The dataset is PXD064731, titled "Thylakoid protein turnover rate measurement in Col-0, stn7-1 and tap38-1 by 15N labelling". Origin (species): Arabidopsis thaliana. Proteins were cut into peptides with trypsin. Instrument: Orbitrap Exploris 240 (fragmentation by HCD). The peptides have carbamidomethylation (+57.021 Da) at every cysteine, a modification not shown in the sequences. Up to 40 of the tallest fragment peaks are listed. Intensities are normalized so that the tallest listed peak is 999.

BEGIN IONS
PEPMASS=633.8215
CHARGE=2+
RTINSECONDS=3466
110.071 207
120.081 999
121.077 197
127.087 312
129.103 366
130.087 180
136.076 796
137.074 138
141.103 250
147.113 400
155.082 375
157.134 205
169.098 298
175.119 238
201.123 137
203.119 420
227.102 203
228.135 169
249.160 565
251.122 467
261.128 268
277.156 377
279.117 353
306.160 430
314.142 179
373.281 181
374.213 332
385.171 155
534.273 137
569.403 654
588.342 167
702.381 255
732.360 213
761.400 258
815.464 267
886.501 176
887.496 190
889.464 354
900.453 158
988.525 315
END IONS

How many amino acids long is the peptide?
Residues: 10.

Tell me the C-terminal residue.
Residue: arginine (R).

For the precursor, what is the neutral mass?
That works out to 1265.628 Da: (m/z − 1.00728) × 2.

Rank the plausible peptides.
FMVQNIIDMR
Match confidence: very strong, 99%

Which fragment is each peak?
mz,ion
120.081,immonium F
251.122,a2
306.160,y2
889.464,y7
279.117,b2
988.525,y8
761.400,y6
175.119,y1
534.273,y4

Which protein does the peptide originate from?
Eukaryotic translation initiation factor isoform 4G-1 (EIF(ISO)4G1, Q93ZT6), residues 429 to 438 (other genes whose proteins hold it: 1).

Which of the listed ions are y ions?
y1, y2, y4, y6, y7 and y8.